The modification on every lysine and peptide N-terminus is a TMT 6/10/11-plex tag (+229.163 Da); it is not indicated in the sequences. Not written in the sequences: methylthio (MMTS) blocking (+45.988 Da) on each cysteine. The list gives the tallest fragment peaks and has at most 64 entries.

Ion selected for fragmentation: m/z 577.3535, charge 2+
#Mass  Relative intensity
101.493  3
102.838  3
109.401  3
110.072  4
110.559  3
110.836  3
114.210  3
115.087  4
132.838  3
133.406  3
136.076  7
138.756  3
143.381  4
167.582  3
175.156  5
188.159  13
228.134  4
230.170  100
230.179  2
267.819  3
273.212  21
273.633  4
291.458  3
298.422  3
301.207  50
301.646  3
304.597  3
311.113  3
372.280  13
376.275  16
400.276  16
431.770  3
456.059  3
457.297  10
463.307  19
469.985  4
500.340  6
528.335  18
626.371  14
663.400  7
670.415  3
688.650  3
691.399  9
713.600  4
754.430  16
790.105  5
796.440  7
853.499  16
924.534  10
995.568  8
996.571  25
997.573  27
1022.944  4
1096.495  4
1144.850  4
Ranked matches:
1. AVGAYSK: 0.99
PTMs: only the fixed ones
Bond coverage: 6 of 6
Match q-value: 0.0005
Observed mass: 1152.692 Da
Order not shown by the fragments: none
Peak assignments:
136.08 → imm(Y)
228.13 → VGA internal
230.17 → intact tag
273.21 → a1
301.21 → b1
372.28 → a2
376.28 → y1
400.28 → b2
457.30 → b3
463.31 → y2
500.34 → a4
528.34 → b4
626.37 → y3
663.40 → a5
691.40 → b5
754.43 → y5
853.50 → y6

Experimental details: Species of origin: Oryctolagus cuniculus. Conditions of this sample: strain: New Zealand White; material: left ventricular myocardium; tmt channels: daunorubicin-treated and saline control, 3 animals each. The protease here was trypsin. Run on Q Exactive, fragmented with HCD.